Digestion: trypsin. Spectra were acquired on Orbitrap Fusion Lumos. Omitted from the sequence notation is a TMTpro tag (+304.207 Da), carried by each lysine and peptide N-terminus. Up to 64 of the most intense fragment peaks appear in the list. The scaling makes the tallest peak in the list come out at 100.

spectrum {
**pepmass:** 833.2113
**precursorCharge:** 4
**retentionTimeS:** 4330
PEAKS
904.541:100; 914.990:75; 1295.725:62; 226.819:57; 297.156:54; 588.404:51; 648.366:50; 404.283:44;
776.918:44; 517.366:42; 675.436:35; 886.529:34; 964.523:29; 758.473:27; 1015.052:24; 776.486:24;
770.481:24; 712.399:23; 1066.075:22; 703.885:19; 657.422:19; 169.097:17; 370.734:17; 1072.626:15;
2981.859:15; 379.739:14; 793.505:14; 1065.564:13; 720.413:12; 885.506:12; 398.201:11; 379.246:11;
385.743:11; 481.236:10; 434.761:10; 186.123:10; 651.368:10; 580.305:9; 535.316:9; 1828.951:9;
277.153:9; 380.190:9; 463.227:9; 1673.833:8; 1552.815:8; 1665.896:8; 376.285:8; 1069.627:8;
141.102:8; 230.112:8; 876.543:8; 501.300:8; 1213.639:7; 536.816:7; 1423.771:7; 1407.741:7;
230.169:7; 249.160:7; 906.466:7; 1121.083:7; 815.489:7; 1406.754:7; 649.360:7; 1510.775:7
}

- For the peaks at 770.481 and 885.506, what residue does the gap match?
  The gap comes to 115.025. The residue that fits is aspartate (D), residue mass 115.027.

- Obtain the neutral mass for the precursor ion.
  3328.816 Da, i.e. (m/z − 1.00728) × 4.

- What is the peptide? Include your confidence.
  VIASTQPAQTTVYLEQPEAIDYKR (prob. 0.99)

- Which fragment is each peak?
  904.541 = b6, 914.990 = y12^2+, 1295.725 = y8, 297.156 = int. QPA, 588.404 = b3, 648.366 = y8^2+, 404.283 = b1, 776.918 = y10^2+, 517.366 = b2, 675.436 = b4, 886.529 = b6-18, 964.523 = y13^2+, 758.473 = b5-18, 1015.052 = y14^2+, 776.486 = b5, 770.481 = y3, 712.399 = y9^2+, 1066.075 = y15^2+ M+1, 703.885 = y9-17^2+, 657.422 = b4-18, 169.097 = int. PA, 1072.626 = b8, 1065.564 = y15^2+, 885.506 = y4, 398.201 = int. TQPA, 385.743 = y3^2+, 535.316 = y6^2+, 1828.951 = y12, 277.153 = int. YL, 1552.815 = y10, 1665.896 = y11, 376.285 = a1, 1069.627 = y6, 141.102 = int. PA-28, 230.112 = int. TQ, 876.543 = a6, 1213.639 = y18^2+, 1423.771 = y9, 249.160 = int. YL-28, 906.466 = y12-17^2+, 1121.083 = y16-17^2+, 1406.754 = y9-17

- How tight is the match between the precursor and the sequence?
  Calc. m/z 833.2114, error -0.1 ppm.

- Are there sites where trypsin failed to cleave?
  1 (after K23).

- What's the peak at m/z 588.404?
  m/z 588.404 = b3; the first 3 residues (VIA), charge 1+.